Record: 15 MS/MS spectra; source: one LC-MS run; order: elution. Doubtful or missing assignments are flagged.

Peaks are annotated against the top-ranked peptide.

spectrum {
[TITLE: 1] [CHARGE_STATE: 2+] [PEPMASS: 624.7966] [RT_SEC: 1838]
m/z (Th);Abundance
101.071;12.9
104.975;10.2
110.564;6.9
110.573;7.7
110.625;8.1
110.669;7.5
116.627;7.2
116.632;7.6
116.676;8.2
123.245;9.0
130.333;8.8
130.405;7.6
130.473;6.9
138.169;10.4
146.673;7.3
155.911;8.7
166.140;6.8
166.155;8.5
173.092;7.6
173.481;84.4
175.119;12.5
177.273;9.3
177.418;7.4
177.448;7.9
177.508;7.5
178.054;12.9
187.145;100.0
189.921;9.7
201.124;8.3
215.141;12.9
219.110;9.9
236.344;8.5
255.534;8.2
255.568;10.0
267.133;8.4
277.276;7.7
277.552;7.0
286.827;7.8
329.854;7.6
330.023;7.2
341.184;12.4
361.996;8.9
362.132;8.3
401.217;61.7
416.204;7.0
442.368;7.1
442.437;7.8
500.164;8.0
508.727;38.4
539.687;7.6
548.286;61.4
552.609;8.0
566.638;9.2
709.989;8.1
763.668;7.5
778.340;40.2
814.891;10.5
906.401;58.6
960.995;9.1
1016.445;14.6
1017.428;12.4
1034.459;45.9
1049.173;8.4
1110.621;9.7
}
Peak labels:
immonium Q 101.071
y1 175.119
a2 187.145
b2 215.141
y3 401.217
y8-H2O²⁺ 508.727
y4 548.286
y6 778.340
y7 906.401
y8-H2O 1016.445
y8-NH3 1017.428
y8 1034.459
Putative IDs:
  TLQQDDFPER	very strong
Mods: none
Observed mass: 1247.579 Da

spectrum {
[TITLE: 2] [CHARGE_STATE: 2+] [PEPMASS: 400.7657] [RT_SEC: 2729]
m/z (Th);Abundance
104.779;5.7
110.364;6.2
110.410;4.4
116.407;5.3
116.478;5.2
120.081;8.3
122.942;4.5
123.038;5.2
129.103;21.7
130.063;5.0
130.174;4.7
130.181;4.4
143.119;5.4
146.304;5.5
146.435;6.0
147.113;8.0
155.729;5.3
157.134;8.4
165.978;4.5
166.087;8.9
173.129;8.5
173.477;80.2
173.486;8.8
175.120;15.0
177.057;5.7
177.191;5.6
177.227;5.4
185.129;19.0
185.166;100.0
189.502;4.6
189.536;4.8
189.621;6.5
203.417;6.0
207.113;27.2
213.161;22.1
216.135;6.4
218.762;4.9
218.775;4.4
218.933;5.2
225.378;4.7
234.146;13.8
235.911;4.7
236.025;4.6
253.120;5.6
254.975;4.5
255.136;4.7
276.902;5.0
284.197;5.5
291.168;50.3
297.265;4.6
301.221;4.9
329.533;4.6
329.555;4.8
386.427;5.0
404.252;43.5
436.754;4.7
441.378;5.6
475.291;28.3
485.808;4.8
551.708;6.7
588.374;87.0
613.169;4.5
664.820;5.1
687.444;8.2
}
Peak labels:
y1-H2O 129.103
y1 147.113
int. LA-CO 157.134
int. LA 185.129
a2 185.166
b2 213.161
y2-H2O 216.135
y2 234.146
int. VLA 284.197
y3 291.168
y4 404.252
y5 475.291
y6 588.374
y7 687.444
Putative IDs:
  LVLALGSK	very strong
Mods: none
Observed mass: 799.517 Da

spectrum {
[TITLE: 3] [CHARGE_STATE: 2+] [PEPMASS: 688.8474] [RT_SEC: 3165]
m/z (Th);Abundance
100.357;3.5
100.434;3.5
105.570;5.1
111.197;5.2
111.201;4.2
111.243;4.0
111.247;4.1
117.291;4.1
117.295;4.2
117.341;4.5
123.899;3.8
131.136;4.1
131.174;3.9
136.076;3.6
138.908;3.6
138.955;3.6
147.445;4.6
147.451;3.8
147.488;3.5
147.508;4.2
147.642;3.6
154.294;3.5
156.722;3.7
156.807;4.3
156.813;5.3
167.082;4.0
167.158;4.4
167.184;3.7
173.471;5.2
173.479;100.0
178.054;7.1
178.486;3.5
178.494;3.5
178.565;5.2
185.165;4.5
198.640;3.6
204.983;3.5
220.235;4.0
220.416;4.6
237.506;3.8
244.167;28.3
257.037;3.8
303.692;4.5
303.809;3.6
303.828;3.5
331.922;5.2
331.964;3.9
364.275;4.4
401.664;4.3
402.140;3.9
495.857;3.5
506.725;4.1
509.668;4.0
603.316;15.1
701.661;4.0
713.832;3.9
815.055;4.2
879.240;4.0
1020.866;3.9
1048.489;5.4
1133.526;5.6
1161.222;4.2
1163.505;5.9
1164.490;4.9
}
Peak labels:
y2 244.167
y5 603.316
b11 1133.526
Putative IDs:
  AAVDMTGKPFDPK	weak
Observed mass: 1375.680 Da

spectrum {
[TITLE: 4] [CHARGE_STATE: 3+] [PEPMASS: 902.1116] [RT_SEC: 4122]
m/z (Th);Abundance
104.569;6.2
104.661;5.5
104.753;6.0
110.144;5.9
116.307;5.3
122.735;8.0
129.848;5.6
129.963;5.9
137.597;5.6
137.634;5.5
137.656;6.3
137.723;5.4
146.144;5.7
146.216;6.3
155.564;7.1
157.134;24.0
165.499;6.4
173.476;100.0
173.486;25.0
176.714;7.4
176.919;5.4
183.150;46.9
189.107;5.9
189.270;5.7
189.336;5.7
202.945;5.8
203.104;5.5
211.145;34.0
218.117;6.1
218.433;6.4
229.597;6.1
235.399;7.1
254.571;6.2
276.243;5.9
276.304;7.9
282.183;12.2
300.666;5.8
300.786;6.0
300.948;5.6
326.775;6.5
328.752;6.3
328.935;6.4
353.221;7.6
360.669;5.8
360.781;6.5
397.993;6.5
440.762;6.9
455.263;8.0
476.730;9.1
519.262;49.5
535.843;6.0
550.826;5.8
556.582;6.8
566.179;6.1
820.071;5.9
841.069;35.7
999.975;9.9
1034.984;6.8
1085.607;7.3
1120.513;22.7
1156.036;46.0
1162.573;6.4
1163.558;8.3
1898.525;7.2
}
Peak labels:
a2 157.134
b3 282.183
y5-CH4SO 455.263
y5 519.262
y11 1162.573
Putative IDs:
  AIPIAGNAGDQQAATYGNAC[Carbamidomethyl]LKPGM[Oxidation]AK	weak
Observed mass: 2703.313 Da

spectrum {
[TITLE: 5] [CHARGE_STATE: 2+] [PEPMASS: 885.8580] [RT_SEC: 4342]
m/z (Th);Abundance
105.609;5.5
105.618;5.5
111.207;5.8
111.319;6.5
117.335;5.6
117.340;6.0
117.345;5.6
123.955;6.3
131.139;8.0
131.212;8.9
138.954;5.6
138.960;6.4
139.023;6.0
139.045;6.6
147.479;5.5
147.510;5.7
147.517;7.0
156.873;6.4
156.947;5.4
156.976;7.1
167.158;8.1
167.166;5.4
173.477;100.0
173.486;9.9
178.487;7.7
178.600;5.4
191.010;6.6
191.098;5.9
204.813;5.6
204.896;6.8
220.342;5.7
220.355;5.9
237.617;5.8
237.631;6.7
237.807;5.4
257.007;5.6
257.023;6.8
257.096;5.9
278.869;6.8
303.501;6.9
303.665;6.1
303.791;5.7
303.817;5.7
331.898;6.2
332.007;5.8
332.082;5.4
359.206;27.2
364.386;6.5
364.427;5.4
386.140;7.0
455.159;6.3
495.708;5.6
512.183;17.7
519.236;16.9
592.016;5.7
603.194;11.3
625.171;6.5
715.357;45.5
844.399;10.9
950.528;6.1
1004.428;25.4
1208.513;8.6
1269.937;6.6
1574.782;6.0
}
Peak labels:
y3 359.206
y4 519.236
y6 715.357
y7 844.399
y8 1004.428
y10 1208.513
Putative IDs:
  C[Carbamidomethyl]IEC[Carbamidomethyl]GFC[Carbamidomethyl]EPVC[Carbamidomethyl]PSR	strong
Mods: carbamidomethylation on C1, carbamidomethylation on C4, carbamidomethylation on C7 and carbamidomethylation on C11
Observed mass: 1769.701 Da

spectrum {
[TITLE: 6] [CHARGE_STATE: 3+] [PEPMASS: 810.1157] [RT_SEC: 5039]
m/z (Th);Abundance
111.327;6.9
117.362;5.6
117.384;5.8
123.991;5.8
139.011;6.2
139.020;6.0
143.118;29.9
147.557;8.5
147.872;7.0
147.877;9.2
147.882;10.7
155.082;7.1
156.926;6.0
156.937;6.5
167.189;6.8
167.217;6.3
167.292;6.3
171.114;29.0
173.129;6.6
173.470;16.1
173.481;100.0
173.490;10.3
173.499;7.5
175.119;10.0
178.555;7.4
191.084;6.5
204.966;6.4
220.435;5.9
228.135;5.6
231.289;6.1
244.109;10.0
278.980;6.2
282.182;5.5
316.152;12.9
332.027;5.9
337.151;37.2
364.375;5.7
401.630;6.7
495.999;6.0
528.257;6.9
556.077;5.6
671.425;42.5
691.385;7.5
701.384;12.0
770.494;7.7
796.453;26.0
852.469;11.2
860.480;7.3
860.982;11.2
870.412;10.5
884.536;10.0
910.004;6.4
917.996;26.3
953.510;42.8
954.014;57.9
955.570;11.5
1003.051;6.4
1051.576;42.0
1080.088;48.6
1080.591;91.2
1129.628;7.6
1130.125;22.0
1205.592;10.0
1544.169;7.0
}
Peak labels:
a2 143.118
b2 171.114
y1 175.119
y12²⁺ 691.385
y14²⁺ 796.453
y15²⁺ 860.480
y15²⁺ iso1 860.982
y8 884.536
y16²⁺ 917.996
y17²⁺ 953.510
y17²⁺ iso1 954.014
y18²⁺ 1003.051
y19²⁺ 1051.576
y20²⁺ 1080.088
y20²⁺ iso1 1080.591
y21²⁺ 1129.628
Putative IDs:
  AVVGPVADQPLPERDVLQAQGIR	very strong
Mods: none
Observed mass: 2427.325 Da

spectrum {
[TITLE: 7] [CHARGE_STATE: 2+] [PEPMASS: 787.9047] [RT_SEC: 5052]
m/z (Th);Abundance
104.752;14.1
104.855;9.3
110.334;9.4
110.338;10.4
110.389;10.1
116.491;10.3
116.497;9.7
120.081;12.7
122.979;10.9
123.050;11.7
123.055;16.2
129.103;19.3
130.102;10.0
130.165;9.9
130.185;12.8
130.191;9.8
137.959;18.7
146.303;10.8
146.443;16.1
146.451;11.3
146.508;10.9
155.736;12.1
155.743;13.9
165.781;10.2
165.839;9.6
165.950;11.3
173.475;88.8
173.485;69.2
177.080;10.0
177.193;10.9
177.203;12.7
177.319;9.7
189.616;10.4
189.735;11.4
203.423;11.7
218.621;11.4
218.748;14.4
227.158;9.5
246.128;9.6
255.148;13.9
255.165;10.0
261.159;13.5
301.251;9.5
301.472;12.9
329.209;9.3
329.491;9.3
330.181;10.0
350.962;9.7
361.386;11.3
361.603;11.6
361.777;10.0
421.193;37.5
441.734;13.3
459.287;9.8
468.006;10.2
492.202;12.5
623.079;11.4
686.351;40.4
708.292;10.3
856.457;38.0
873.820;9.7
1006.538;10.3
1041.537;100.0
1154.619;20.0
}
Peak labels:
immonium F 120.081
b2 261.159
b3 421.193
y6 686.351
y8 856.457
y11 1041.537
y12 1154.619
Putative IDs:
  IFC[Carbamidomethyl]IGGAGIAPDVER	strong
Mods: carbamidomethylation on C3
Observed mass: 1573.795 Da

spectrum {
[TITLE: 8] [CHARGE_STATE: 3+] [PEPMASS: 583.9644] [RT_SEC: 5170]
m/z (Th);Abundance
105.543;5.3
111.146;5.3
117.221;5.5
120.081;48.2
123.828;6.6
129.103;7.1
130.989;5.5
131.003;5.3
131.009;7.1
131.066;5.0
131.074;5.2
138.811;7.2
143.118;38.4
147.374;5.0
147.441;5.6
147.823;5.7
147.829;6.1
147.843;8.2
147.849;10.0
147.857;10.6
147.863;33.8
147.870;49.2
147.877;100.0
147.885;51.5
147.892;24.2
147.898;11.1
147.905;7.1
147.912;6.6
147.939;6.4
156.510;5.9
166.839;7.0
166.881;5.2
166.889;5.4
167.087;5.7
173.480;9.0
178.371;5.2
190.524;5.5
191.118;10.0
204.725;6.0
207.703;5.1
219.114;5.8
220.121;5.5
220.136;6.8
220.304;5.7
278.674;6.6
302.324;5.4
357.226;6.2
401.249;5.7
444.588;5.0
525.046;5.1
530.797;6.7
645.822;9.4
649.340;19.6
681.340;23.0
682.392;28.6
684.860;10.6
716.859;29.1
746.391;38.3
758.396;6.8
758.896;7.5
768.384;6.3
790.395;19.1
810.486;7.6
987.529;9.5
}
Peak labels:
immonium F 120.081
a2 143.118
y3-CH4SO 357.226
y11²⁺ 645.822
y5 649.340
y12²⁺ 681.340
y6-CH4SO 682.392
y13-CH4SO²⁺ 684.860
y13²⁺ 716.859
y6 746.391
y14-CH4SO²⁺ 758.396
y14-CH4SO²⁺ iso1 758.896
y14²⁺ 790.395
y7-CH4SO 810.486
Putative IDs:
  GIFAAGC[Carbamidomethyl]AQKPLDVM[Oxidation]R	strong
Mods: carbamidomethylation on C7 and oxidation on M15
Observed mass: 1748.871 Da

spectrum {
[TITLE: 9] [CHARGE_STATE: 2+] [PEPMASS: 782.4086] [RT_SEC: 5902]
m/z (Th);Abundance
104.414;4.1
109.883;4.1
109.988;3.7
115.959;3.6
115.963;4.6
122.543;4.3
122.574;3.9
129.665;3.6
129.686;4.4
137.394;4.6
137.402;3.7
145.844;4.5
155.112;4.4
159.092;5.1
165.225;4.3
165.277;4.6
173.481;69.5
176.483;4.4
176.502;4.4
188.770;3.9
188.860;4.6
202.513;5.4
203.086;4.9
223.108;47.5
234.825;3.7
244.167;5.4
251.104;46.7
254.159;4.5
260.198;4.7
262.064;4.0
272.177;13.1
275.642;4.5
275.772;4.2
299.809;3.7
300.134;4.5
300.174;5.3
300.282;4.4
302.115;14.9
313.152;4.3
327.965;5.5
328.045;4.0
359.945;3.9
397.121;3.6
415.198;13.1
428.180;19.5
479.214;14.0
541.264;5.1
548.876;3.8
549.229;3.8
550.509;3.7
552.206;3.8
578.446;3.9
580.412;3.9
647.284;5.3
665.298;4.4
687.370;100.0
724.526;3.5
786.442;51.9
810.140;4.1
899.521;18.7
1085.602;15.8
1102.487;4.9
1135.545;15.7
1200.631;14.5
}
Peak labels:
immonium W 159.092
a2 223.108
b2 251.104
y2 260.198
int. WI-CO 272.177
int. WI 300.174
int. DW 302.115
int. PNT 313.152
int. IDW 415.198
int. PNTD 428.180
b4 479.214
int. PNTDL 541.264
b5-H2O 647.284
b5 665.298
y6 687.370
y7 786.442
y8 899.521
y9 1085.602
y10 1200.631
Putative IDs:
  SYIDWIVPNTDLK	very strong
Mods: none
Observed mass: 1562.803 Da

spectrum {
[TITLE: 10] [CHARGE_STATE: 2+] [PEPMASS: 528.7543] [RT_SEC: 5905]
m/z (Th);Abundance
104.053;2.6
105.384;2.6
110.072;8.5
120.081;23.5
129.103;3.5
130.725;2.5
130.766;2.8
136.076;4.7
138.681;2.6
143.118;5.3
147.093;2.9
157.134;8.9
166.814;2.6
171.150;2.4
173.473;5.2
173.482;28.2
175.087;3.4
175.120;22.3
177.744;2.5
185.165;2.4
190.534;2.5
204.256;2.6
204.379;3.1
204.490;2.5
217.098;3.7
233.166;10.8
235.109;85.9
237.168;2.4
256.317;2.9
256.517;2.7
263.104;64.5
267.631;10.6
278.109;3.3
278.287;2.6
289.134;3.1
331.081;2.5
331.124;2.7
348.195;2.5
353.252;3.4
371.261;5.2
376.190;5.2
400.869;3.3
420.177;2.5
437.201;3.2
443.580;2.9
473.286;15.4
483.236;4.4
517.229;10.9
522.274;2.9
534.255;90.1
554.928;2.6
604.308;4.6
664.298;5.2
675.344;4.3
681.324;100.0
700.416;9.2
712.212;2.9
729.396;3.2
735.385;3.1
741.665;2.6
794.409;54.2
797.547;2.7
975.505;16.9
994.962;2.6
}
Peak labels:
immonium M 104.053
immonium F 120.081
y1 175.120
a2 235.109
b2 263.104
y4²⁺ 267.631
y2-NH3 289.134
a3 348.195
b3 376.190
y3-NH3 420.177
y3 437.201
y4-NH3 517.229
y4 534.255
y5-NH3 664.298
y5 681.324
y6 794.409
Putative IDs:
  DFIFPMMR	very strong
Mods: none
Observed mass: 1055.494 Da

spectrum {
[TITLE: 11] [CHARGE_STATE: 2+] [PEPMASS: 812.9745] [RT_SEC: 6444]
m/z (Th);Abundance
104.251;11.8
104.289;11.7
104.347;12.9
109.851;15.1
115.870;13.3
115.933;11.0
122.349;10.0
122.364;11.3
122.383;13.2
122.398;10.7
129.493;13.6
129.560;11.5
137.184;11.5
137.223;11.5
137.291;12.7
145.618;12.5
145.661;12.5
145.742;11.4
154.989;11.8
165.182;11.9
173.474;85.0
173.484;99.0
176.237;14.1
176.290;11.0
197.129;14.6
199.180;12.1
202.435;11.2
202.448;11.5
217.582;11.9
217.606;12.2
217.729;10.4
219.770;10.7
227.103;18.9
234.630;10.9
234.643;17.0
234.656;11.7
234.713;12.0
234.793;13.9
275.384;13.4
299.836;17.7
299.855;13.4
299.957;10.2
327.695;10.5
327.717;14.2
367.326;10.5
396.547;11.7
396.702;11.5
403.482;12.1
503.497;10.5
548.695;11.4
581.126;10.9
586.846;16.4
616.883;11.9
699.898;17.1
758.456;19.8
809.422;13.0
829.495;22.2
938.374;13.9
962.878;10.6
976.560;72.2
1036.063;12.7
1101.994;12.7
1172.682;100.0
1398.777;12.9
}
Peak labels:
a2 199.180
y11²⁺ 586.846
y13²⁺ 699.898
y7 758.456
y8 829.495
y9 976.560
y11 1172.682
y13 1398.777
Putative IDs:
  IIPEPVFATILQAGR	strong
Mods: none
Observed mass: 1623.934 Da

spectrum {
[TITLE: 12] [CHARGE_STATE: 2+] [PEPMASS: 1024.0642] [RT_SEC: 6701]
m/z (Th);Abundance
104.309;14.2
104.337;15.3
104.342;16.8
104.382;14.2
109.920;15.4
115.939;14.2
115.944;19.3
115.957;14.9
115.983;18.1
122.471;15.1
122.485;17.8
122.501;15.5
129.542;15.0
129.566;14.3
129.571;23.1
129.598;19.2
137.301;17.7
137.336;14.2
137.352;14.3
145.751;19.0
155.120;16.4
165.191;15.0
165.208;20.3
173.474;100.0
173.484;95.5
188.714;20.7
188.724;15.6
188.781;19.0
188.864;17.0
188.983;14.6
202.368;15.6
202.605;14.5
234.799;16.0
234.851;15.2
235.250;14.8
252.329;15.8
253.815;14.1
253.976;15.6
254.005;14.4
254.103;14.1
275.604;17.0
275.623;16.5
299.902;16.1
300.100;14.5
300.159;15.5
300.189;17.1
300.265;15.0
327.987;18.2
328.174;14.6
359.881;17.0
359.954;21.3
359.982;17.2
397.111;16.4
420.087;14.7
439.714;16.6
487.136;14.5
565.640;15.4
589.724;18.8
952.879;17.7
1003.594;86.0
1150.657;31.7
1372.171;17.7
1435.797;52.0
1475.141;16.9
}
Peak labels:
y9 1003.594
y10 1150.657
y13 1435.797
Putative IDs:
  ISPSNIGEVFPSIYGVVLR	weak
Observed mass: 2046.114 Da

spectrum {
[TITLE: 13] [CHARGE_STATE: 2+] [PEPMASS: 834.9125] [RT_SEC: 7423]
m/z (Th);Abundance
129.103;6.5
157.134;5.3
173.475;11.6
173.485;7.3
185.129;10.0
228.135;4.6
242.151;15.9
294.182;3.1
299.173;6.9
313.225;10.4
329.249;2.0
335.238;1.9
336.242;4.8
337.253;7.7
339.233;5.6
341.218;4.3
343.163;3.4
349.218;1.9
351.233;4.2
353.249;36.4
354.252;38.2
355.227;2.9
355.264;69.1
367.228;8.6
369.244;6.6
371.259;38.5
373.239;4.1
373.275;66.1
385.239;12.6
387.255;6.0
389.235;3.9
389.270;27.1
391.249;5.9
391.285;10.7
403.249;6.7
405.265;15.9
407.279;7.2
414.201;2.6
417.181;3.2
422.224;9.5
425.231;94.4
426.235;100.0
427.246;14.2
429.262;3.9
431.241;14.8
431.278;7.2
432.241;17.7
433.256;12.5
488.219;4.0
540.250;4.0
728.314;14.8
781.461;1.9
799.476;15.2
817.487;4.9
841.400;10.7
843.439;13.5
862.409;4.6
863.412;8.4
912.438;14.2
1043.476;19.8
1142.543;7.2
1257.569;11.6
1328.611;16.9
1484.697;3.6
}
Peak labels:
y1-H2O 129.103
a2 157.134
b2 185.129
b3 242.151
y2 294.182
a4 313.225
b4 341.218
y4 540.250
y6 728.314
y7 841.400
y8 912.438
y9 1043.476
y10 1142.543
y11 1257.569
y12 1328.611
y14 1484.697
Putative IDs:
  IAGVADVMALGMDMFK	very strong
Mods: none
Observed mass: 1667.810 Da

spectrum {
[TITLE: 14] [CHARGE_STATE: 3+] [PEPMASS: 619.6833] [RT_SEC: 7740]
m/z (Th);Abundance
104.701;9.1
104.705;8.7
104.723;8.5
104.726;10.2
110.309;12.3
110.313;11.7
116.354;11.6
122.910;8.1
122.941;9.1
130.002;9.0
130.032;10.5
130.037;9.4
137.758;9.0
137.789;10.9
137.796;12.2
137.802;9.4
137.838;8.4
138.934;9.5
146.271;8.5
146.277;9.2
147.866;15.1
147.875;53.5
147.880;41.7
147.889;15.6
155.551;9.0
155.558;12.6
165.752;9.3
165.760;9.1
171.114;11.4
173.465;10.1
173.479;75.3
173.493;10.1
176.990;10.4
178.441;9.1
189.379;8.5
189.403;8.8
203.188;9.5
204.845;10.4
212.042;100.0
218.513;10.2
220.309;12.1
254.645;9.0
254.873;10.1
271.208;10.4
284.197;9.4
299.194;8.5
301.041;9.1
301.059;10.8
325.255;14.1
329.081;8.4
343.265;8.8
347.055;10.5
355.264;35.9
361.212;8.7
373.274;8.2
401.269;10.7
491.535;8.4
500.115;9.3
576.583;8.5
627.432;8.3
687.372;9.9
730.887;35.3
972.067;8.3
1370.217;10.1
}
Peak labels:
b2 171.114
b3 284.197
y13²⁺ 687.372
y14²⁺ 730.887
Putative IDs:
  IGLLSIGEEEGKGNTLVK	weak
Observed mass: 1856.028 Da

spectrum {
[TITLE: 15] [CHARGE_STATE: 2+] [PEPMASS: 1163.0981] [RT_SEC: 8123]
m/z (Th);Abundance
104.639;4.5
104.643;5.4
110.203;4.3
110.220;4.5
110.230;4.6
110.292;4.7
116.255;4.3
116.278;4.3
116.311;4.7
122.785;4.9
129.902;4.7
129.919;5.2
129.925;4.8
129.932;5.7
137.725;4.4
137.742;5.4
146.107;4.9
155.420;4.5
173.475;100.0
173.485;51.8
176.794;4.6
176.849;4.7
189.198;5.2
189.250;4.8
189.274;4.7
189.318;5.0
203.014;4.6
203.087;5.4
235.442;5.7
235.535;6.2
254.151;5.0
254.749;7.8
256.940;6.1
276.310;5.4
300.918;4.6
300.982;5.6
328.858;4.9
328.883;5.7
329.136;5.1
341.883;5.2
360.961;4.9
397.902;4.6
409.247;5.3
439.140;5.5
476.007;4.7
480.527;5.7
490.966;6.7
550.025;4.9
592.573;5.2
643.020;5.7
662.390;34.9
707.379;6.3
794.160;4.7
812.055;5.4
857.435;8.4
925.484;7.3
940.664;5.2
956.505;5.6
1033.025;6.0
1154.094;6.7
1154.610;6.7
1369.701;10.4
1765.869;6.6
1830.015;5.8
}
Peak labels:
y3 409.247
y6 662.390
b7 857.435
y17²⁺ 925.484
b8 956.505
y19²⁺ 1033.025
precursor-H2O²⁺ 1154.094
y13 1369.701
Putative IDs:
  FLSQPFHVAETFTGTPGVYVK	strong
Mods: none
Observed mass: 2324.182 Da

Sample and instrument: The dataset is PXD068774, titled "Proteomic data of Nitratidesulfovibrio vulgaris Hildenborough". The analysed material came from Nitratidesulfovibrio vulgaris str. Hildenborough. Cell pellets freeze-thaw lysed, deoxycholate, DTT/IAA, in-solution trypsin digestion, BSA spike, C18 ziptip desalting; nanoLC C18 120-min gradient, Orbitrap Fusion positive mode, CID MS2 in ion trap, label-free. Sample details: strain: Hildenborough DSM 644; material: whole cell pellet; treatment: no sulfamethoxazole; dose: 0 µM; medium: hydrogen, acetate, sulfate; time: day 31, late stationary phase; extract: tryptic digest of crude extract. The enzyme used for digestion was trypsin. For these measurements the instrument was Orbitrap Fusion and fragmentation was done by HCD.